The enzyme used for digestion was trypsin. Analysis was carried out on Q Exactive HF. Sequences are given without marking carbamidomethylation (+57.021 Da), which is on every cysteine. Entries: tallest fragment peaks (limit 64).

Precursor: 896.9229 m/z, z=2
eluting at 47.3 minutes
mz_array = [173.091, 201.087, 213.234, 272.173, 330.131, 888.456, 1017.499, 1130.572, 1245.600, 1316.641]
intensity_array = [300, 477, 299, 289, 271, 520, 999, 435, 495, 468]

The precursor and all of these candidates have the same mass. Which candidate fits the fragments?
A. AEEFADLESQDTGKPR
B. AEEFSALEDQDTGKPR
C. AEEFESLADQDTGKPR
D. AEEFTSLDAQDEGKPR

Choice A, AEEFADLESQDTGKPR. Matching b and y ions: 8 for A, 4 for B, 4 for C and 4 for D.

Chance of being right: 0.99
Explained peaks:
  173.091 a2
  201.087 b2
  272.173 y2
  330.131 b3
  888.456 y8
  1017.499 y9
  1130.572 y10
  1245.600 y11
  1316.641 y12